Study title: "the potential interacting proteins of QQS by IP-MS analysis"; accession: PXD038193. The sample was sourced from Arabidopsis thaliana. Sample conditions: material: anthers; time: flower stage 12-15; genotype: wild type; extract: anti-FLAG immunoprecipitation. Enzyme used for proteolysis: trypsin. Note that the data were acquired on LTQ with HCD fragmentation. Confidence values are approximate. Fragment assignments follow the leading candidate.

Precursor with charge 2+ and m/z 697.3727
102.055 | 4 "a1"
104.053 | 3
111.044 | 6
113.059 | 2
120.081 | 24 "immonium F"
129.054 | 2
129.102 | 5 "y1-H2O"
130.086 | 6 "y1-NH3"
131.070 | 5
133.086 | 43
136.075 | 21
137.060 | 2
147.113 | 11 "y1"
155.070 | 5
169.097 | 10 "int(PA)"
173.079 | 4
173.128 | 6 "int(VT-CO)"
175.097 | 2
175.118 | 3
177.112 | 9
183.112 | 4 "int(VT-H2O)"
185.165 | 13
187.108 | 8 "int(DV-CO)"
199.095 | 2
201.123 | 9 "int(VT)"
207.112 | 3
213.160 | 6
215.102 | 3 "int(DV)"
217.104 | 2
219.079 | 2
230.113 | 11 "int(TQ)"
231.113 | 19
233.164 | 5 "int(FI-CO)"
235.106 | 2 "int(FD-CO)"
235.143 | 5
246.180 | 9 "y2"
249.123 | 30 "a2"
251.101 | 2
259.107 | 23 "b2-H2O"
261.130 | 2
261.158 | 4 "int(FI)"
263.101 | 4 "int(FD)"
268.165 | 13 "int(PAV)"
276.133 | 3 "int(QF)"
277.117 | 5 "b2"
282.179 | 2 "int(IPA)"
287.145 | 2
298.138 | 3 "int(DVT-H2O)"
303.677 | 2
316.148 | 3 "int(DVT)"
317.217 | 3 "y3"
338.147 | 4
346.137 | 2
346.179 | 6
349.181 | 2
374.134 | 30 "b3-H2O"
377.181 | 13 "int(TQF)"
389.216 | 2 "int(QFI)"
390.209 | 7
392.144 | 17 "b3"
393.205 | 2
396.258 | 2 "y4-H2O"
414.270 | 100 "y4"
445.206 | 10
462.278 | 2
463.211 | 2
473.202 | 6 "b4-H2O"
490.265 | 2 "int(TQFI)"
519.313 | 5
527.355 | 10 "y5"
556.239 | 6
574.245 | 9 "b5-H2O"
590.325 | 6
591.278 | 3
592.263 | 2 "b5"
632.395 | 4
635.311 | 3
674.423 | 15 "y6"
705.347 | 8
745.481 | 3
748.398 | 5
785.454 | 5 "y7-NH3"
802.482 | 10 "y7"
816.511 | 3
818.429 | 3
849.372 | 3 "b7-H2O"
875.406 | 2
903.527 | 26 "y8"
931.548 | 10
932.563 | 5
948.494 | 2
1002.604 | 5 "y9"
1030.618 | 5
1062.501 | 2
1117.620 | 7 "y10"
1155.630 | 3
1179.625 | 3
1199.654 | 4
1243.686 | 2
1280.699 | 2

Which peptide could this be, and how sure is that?
EFDVTQFIPAVK, probability 0.99
Further peaks fit a co-eluting peptide: EHAPSIIFMDEIDSIGSAR [z=3] - 175.118 = y1 | 338.147 = b3 | 390.209 = y4 | 590.325 = y6 | 635.311 = b6 | 705.347 = y7 | 748.398 = b7 | 818.429 = y8 | 1062.501 = y10